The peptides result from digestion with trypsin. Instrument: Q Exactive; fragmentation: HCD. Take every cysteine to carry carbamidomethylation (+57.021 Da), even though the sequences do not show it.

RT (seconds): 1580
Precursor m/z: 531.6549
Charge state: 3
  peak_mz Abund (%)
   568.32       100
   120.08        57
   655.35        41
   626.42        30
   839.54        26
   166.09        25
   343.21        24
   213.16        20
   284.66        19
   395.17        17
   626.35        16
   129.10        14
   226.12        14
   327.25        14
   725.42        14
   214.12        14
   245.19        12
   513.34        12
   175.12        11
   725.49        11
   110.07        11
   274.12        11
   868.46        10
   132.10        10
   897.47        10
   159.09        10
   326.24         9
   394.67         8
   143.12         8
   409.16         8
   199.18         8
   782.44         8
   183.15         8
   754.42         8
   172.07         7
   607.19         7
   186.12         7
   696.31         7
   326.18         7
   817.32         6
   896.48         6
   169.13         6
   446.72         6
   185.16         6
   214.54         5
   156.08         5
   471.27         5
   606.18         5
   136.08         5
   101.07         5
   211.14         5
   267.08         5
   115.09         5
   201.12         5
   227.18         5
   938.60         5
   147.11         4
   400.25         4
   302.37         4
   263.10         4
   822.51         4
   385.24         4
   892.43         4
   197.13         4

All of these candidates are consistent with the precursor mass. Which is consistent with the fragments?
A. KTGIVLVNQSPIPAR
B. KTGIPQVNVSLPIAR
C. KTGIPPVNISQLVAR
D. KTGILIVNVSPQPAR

Answer: D
The matched b and y ions number 3 for A, 2 for B, 3 for C and 14 for D.

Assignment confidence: 99%
Explained peaks: 175.12 y1+, 343.21 y3+, 471.27 y4+, 568.32 y5+, 284.66 y5++, 655.35 y6+, 754.42 y7+, 868.46 y8+, 400.25 b4+, 513.34 b5+, 626.42 b6+, 725.49 b7+, 839.54 b8+, 938.60 b9+, 326.18 y3-NH3+, 822.51 b8-NH3+, 185.16 internal IV-CO, 186.12 internal VN-CO, 199.18 internal IL-CO, 213.16 internal IV, 214.12 internal VN, 226.12 internal PQ, 227.18 internal IL, 326.24 internal LIV, 385.24 internal TGIL, 101.07 imm. Q